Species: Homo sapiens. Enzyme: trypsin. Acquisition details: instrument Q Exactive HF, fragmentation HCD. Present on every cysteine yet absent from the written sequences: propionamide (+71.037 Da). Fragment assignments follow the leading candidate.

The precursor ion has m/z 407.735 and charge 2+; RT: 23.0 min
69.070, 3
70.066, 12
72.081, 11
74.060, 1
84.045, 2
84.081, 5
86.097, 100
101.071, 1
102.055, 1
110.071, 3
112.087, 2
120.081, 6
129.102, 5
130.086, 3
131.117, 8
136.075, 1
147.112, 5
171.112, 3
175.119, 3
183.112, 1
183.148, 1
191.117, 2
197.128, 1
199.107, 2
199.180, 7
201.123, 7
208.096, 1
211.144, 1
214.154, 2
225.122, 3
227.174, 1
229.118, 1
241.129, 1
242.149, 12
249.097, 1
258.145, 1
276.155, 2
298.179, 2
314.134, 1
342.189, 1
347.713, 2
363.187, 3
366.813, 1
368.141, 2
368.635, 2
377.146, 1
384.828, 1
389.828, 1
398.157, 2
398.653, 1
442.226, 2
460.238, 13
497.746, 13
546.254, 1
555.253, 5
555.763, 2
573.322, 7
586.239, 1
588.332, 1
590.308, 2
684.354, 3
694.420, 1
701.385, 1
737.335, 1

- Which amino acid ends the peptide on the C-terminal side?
  Residue: lysine (K).

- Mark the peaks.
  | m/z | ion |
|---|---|
| 147.112 | y1+ |
| 276.155 | y2+ |
| 363.187 | y3+ |
| 460.238 | y4+ |
| 573.322 | y5+ |
| 701.385 | y6+ |
| 242.149 | b2+ |
| 129.102 | y1-H2O+ |
| 130.086 | y1-NH3+ |
| 258.145 | y2-H2O+ |
| 442.226 | y4-H2O+ |
| 684.354 | y6-NH3+ |
| 342.189 | y6-H2O++ |
| 225.122 | b2-NH3+ |
| 214.154 | a2+ |
| 183.148 | int. LP-CO |
| 211.144 | int. LP |
| 314.134 | int. PSE |
| 70.066 | imm P |
| 84.045 | imm E-H2O |
| 84.081 | imm K-NH3 |
| 86.097 | imm L/I |
| 101.071 | imm Q |
| 102.055 | imm E |

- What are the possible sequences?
  IQLPSEK (0.99)